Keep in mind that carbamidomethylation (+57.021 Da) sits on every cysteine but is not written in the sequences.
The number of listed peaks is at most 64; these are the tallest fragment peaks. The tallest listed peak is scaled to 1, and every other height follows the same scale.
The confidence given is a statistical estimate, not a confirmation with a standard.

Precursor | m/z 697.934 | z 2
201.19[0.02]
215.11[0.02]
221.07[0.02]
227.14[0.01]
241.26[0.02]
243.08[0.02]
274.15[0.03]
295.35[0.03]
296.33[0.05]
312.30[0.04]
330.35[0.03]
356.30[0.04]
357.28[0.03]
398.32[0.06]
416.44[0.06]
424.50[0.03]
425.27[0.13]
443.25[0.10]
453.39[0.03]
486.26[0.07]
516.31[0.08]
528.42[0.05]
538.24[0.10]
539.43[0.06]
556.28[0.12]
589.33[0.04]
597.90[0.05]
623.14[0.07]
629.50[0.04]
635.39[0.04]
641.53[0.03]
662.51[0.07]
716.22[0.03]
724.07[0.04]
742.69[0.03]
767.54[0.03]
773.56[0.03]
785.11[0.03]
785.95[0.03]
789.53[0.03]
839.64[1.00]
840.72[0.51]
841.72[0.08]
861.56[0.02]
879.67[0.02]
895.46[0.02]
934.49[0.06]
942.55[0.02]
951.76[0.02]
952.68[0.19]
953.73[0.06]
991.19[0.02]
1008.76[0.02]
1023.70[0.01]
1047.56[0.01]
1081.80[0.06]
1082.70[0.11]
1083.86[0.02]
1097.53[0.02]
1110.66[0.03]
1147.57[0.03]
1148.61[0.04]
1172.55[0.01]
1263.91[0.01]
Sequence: LSIELPLLELVR (confidence 99%)
Mods: none
Molecular formula: C65H115N15O18
Calculated monoisotopic mass: 1393.8545 Da
Share of listed intensity explained: 65%
Cleavages seen: 10 of 11
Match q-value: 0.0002
Neutral mass: 1393.853 Da
Explained peaks: 201.19 b2, 274.15 y2, 296.33 b3-H2O, 425.27 b4-H2O, 443.25 b4, 516.31 y4, 528.42 a5, 538.24 b5-H2O, 556.28 b5, 597.90 y10++, 629.50 y5, 635.39 b6-H2O, 641.53 y11++, 742.69 y6, 839.64 y7, 840.72 y7 13C, 861.56 b8-H2O, 879.67 b8, 952.68 y8, 953.73 y8 13C, 1008.76 b9, 1081.80 y9, 1263.91 y11-H2O

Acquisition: Cleavage enzyme: trypsin. Acquisition was done on LTQ Orbitrap Velos. Low-resolution MS/MS; allow 0.5 m/z on fragment masses.